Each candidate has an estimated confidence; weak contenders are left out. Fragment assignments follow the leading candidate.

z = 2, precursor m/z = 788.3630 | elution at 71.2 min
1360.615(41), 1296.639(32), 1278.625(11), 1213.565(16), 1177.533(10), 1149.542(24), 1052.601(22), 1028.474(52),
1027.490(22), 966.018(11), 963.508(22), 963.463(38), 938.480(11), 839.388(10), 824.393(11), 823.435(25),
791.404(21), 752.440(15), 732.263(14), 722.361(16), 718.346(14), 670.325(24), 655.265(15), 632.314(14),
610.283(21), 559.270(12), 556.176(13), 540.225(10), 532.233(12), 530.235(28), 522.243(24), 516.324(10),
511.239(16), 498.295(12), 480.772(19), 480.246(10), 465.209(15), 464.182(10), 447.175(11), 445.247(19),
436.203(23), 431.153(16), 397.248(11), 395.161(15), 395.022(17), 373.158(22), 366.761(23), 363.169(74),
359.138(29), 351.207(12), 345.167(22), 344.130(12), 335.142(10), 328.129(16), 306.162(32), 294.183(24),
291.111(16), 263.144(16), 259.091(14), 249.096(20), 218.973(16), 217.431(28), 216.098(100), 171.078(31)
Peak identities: 294.183 is y2 +FK, 351.207 is y3 +G, 480.246 is y4 +E, 722.361 is y6 +LE, 823.435 is y7 +T, 1027.490 is y9 +GM(+15.99), 1213.565 is y10 +W, 1360.615 is y11 +F, 216.098 is b2 +SQ, 363.169 is b3 +F, 1296.639 is y11-CH4SO, 532.233 is b4-NH3
Peptide matches:
1. SQFWGM(+15.99)TLEEGFK (prob. 99%)
Monoisotopic mass: 1574.7075 Da
Bond coverage: 8 of 12
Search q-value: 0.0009
Taxon: Mus musculus
Order not shown by the fragments: S1-Q2, G5-M6, L8-E9, F12-K13

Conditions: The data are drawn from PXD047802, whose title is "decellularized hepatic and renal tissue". The sample was obtained from Mus musculus. The digesting enzyme was trypsin. Run on impact II.